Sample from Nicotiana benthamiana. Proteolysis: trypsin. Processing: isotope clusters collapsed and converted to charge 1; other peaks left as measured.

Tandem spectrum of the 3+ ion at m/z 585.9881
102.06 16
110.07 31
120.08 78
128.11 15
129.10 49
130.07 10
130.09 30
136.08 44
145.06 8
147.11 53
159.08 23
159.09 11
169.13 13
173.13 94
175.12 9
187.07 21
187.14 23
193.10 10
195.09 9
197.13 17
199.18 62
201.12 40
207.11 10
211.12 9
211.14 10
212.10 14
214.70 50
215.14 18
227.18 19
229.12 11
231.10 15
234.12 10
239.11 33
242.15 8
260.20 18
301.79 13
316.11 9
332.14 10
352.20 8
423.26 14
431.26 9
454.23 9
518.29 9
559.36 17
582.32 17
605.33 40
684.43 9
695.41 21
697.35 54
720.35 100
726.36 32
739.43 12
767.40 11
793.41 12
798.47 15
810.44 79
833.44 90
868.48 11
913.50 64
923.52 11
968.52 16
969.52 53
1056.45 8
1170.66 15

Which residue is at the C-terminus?
The residue is lysine (K).

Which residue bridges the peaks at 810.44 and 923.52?
The gap equals 113.08 and corresponds to leucine or isoleucine (L/I), which has a residue mass of 113.08.

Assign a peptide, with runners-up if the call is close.
* DLKPENLLLDSSGNLK, 0.99

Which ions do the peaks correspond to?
{"y1": 147.11, "y2": 260.20, "y4": 431.26, "y5": 518.29, "y6": 605.33, "y7": 720.35, "y8": 833.44, "b2": 229.12, "b6": 697.35, "b7": 810.44, "b8": 923.52, "y1-H2O": 129.10, "y1-NH3": 130.09, "b7-NH3": 793.41, "a2": 201.12, "internal PENL": 454.23, "immonium E": 102.06}

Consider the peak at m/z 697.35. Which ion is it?
The peak at m/z 697.35 comes from b6, that is, the first 6 residues (DLKPEN), charge 1+.